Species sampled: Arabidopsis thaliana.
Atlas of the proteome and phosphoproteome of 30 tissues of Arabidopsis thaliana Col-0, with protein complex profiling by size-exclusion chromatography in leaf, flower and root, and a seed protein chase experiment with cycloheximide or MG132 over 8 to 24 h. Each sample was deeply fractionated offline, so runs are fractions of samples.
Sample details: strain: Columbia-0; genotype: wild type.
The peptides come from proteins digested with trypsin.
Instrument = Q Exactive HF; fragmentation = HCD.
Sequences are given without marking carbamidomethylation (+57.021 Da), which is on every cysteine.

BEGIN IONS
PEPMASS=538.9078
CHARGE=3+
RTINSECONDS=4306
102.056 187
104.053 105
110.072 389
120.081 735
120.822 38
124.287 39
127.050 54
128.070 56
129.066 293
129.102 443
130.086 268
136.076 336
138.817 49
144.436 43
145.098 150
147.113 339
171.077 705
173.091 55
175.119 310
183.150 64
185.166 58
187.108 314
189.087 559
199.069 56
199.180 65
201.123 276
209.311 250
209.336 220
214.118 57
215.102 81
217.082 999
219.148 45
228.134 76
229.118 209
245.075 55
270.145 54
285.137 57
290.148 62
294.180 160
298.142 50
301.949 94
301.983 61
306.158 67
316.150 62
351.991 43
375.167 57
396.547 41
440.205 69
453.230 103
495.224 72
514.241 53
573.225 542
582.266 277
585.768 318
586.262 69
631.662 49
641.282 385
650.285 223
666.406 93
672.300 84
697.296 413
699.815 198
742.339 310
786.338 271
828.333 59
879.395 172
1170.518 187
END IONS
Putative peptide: TDVEGSFHTEW(+31.99)FK - 90%
Molecular formula: C73H99N17O25
Monoisotopic mass: 1613.6998 Da
Error: +1.1 ppm
Matched intensity: 55%
Bond coverage: 8 of 12
Precursor neutral mass: 1613.702 Da
Order not fixed by the main ion series: T1-D2, G5-F7, E10-W11
Annotation: 102.056 is Imm-E; 110.072 is Imm-H; 120.081 is Imm-F; 129.102 is y1-H2O; 130.086 is y1-NH3; 147.113 is y1; 187.108 is internal DV-CO; 189.087 is a2; 199.069 is b2-H2O; 201.123 is internal VE-CO; 215.102 is internal DV; 217.082 is b2; 229.118 is internal VE; 294.180 is y2; 298.142 is b3-H2O; 316.150 is b3; 440.205 is y6 2+; 495.224 is y3-NH3; 585.768 is y9 2+; 641.282 is y4; 650.285 is y10 2+; 699.815 is y11 2+; 742.339 is y5; 879.395 is y6; 1170.518 is y9